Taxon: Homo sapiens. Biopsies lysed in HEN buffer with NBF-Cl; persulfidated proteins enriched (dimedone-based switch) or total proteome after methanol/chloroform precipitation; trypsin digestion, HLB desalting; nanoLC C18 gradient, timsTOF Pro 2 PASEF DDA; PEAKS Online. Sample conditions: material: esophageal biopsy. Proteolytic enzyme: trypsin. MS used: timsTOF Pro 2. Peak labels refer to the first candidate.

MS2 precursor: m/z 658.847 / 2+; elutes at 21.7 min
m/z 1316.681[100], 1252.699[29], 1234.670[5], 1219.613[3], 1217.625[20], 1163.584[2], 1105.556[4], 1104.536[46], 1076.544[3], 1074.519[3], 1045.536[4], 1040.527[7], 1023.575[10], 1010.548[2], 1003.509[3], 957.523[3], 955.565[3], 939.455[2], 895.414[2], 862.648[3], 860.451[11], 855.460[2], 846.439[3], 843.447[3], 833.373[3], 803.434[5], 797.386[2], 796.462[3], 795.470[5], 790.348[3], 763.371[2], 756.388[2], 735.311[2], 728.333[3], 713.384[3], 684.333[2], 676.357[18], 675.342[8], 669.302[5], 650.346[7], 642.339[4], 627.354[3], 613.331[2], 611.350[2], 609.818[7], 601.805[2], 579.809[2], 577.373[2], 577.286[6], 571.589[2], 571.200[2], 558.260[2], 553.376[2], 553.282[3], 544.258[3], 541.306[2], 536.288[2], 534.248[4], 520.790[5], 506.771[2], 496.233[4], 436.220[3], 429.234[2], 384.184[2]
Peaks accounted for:
ion	m/z
b5-H2O	496.233
y10-NH3²⁺	544.258
b11-NH3²⁺	577.286
b6	642.339
p-NH3²⁺	650.346
y6	675.342
y8-CH4SO	796.462
y7	803.434
y8-NH3	843.447
b8	855.460
y8	860.451
y10-CH4SO	1040.527
y10	1104.536
y11	1217.625
p	1316.681
Peptide call: VLDEGKVNM[+15.9949]APK - 0.99
Modified residues: oxidation on M9 | Formula: C56H97N15O19S | Calculated monoisotopic mass: 1315.6806 Da | Backbone bonds with an ion: 6 of 11 | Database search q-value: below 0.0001 | Protein match: Transport and Golgi organization protein 1 homolog (MIA3, Q5JRA6) | Position in protein: 1749-1760 | Organism: Homo sapiens | Precursor neutral mass: 1315.679 Da